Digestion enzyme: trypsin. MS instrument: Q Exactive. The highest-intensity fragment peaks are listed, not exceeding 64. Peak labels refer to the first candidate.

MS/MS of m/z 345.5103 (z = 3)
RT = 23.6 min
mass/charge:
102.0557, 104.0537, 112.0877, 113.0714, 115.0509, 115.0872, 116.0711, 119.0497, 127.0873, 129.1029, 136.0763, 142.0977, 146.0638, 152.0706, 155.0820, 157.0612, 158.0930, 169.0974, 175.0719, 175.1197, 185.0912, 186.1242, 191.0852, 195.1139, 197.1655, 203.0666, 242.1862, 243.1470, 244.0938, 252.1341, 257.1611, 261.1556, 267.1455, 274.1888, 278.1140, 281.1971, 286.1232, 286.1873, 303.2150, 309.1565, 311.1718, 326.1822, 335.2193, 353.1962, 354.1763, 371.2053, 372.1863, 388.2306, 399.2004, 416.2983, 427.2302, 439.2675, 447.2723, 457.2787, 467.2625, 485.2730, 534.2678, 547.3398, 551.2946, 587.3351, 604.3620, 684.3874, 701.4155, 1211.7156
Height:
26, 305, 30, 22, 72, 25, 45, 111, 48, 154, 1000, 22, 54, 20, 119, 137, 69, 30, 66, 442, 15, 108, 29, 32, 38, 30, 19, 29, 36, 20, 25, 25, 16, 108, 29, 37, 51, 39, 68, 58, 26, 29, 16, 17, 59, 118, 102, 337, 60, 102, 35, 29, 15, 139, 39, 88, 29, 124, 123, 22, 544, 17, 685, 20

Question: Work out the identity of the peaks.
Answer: y(1) = 175.1197, y(2) = 303.2150, y(3) = 416.2983, y(4) = 547.3398, y(5) = 604.3620, y(6) = 701.4155, y(1)-NH3 = 158.0930, y(2)-NH3 = 286.1873, y(5)-NH3 = 587.3351, y(6)-NH3 = 684.3874, a(2) = 191.0852, internal-PGM = 286.1232, immonium M = 104.0537, immonium R-NH3 = 112.0877

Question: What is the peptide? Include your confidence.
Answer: MSDPGMIKR
Match probability: 99%
Probably co-isolated: KGGELYNVR (3+, m/z 345.86): b(2) = 186.1242, b(3) = 243.1470, y(2) = 274.1888, b(4) = 372.1863, y(3) = 388.2306, b(5) = 485.2730, y(4) = 551.2946